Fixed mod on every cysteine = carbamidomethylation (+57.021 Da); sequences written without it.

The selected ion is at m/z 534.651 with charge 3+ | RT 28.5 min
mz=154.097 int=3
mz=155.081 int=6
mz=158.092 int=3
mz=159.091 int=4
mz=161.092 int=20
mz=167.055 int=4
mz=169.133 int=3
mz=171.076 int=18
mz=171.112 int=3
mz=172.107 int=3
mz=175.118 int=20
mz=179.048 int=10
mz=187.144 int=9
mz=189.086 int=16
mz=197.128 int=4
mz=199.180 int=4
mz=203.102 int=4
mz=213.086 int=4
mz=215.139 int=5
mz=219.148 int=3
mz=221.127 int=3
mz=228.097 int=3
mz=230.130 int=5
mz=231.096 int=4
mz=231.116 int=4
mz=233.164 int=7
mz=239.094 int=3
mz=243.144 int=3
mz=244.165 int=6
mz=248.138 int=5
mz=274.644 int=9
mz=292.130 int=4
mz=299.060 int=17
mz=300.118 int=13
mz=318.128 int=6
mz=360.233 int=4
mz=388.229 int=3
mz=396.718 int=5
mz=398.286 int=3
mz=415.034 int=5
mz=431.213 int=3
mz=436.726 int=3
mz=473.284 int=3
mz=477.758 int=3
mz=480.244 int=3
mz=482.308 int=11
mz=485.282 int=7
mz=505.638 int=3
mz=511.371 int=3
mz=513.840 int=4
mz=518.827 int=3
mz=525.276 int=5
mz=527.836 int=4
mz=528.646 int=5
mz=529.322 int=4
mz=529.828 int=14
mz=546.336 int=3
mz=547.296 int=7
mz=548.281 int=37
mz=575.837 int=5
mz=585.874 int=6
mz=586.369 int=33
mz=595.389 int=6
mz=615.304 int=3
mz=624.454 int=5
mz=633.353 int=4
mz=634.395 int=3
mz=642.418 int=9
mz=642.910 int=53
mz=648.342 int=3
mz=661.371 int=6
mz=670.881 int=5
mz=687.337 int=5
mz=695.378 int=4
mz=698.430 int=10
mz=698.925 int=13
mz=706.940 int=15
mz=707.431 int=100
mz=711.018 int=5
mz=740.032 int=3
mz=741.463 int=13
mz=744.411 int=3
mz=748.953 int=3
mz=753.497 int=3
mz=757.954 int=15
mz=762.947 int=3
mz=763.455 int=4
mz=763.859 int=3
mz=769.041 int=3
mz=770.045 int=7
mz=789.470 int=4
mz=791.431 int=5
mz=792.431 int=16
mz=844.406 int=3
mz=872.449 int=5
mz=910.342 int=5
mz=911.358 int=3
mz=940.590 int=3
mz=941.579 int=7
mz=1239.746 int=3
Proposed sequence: STELLIRKLPFQ[+0.9840]R (prob. 98%)
Mods: deamidation on Q12; Calculated monoisotopic mass: 1600.9301 Da; Precursor neutral mass: 1600.931 Da
Peak labels:
  158.092 y(1)-17
  161.092 a(2)
  171.076 b(2)-18
  175.118 y(1)
  189.086 b(2)
  203.102 internal-TE-28
  213.086 internal-TE-18
  231.096 internal-TE
  274.644 y(4)^2
  300.118 b(3)-18
  318.128 b(3)
  398.286 internal-IRK
  431.213 b(4)
  473.284 y(7)^2
  505.638 y(12)^3
  511.371 internal-LIRK
  518.827 b(9)-18^2
  527.836 b(9)^2
  528.646 precursor-18^3
  529.828 y(8)^2
  548.281 y(4)
  586.369 y(9)^2
  634.395 y(10)-17^2
  642.910 y(10)^2
  661.371 y(5)
  698.430 y(11)-18^2
  698.925 y(11)-17^2
  707.431 y(11)^2
  748.953 y(12)-18^2
  757.954 y(12)^2
  789.470 y(6)
  941.579 b(8)

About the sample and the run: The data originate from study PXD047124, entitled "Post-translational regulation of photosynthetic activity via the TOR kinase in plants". Sampled organism(s): Nicotiana benthamiana. Conditions of this sample: material: leaf; treatment: vehicle (DMSO). The peptides come from proteins digested with trypsin. Fragmentation was carried out by HCD, with Q Exactive as the instrument.